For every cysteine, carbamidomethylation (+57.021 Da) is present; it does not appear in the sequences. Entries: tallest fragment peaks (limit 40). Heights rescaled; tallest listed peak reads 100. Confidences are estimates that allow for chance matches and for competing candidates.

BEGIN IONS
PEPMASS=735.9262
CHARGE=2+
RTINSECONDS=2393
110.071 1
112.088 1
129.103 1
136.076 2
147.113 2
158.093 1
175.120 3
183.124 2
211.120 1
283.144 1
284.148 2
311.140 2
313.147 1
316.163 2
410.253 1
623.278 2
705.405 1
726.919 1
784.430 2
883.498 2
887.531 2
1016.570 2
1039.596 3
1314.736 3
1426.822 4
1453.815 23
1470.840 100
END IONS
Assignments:
y1 175.120
y9 887.531
y10 1016.570
y13 1314.736
b7 784.430
b8 883.498
b10 1039.596
y1-NH3 158.093
y3-NH3 316.163
b2-NH3 211.120
prec-H2O(2+) 726.919
prec 1470.840
immonium R-NH3 112.088
Sequences that fit:
- RANIETVVVGVGTR	good, 90%
Calculated mass: 1469.8314 Da | Precursor mass error: +4.4 ppm | Explained intensity: 73% | Bonds covered: 7 of 13 | Precursor neutral mass: 1469.838 Da | Stretches of unproven order: A2-I4, T6-V7, V9-G10, V11-T13

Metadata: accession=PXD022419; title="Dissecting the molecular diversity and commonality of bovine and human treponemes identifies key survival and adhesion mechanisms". Conditions of this sample: material: cell pellet. Proteins were cut into peptides with trypsin. Data acquired on Q Exactive.